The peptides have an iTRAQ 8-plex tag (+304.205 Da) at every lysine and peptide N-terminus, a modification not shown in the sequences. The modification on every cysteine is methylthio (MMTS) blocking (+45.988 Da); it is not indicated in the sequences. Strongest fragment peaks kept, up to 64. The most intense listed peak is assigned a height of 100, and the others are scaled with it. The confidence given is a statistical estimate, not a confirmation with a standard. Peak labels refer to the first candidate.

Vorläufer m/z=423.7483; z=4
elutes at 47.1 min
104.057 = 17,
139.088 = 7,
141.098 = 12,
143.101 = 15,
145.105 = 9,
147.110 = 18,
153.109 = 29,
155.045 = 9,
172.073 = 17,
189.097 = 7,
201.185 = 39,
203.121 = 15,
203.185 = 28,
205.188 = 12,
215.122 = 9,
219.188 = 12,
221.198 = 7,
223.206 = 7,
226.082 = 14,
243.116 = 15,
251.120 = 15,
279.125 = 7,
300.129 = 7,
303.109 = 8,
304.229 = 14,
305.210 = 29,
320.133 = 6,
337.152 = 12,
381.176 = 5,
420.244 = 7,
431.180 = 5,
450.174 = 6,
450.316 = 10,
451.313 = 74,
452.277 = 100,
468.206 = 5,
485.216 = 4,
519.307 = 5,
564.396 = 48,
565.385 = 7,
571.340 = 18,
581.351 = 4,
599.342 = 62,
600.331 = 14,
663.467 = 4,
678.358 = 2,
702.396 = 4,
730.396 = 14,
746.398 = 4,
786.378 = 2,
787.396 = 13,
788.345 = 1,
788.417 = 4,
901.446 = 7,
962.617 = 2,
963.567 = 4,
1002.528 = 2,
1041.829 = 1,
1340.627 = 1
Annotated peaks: y_1+ +K 451.313; y_2+ +L 564.396; y_3+ +V 663.467; b_1+ +F 452.277; b_2+ +F 599.342; b_4+ +MG 787.396; b_5+ +N 901.446; a_3+ 702.396; internal GNQ 300.129; internal MGN 303.109; internal FMGN 450.174; tag ion 305.210
Ranking:
* FFMGNQVLK | 99%
Modifications: only the fixed ones; Matched intensity: 43%; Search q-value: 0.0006; From protein: X-ray repair cross-complementing protein 5 (XRCC5, P13010); Residues: 355-363; Organism: Homo sapiens; Residues the ladder does not order: M3-G4

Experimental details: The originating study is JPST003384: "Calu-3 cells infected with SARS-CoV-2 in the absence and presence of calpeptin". Sample from Homo sapiens. Recorded for this sample: strain: Calu-3; material: cells. Digestion: trypsin. The measurements were made on TripleTOF 5600.